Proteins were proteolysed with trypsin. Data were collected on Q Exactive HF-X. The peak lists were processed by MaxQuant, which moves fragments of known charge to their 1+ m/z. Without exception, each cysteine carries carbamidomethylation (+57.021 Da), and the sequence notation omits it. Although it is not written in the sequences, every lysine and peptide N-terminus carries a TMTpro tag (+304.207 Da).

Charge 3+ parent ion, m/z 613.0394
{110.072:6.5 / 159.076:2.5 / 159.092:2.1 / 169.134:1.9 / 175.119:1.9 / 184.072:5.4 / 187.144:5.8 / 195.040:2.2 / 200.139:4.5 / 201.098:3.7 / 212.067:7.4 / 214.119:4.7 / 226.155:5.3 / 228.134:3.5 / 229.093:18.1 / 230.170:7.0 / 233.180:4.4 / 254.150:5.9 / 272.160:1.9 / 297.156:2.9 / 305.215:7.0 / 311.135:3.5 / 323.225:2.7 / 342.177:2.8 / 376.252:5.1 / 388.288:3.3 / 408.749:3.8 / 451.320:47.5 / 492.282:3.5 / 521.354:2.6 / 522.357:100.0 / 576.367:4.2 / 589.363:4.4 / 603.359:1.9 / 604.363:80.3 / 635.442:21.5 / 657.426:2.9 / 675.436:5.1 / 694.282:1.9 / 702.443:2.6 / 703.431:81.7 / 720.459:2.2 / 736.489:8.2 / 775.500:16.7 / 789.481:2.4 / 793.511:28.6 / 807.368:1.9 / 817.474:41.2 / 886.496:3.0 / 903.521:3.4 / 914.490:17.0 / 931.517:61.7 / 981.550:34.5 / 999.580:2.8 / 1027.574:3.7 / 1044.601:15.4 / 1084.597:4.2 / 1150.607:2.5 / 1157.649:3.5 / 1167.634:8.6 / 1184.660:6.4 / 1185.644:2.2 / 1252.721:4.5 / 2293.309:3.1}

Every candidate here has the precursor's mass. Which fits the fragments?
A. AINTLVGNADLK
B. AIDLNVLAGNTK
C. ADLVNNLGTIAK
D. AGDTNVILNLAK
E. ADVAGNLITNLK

Chosen: C (ADLVNNLGTIAK). Tally of matched b and y ions: 2 for A, 3 for B, 11 for C, 4 for D and 2 for E.

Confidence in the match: 0.99
Explained peaks:
mz,ion
159.076,internal GT
200.139,internal NL-CO
201.098,internal NN-CO
214.119,internal VN
228.134,internal NL
229.093,internal NN
254.150,internal LGT-H2O
272.160,internal LGT
305.215,cleaved tag
342.177,internal NNL
376.252,b1+
451.320,y1+
522.357,y2+
576.367,a3+
604.363,b3+
635.442,y3+
675.436,a4+
703.431,b4+
736.489,y4+
775.500,y5-H2O+
789.481,a5+
793.511,y5+
817.474,b5+
903.521,a6+
914.490,b6-NH3+
931.517,b6+
1027.574,b7-NH3+
1044.601,b7+
1084.597,b8-NH3+
1184.660,b9-H2O+
1185.644,b9-NH3+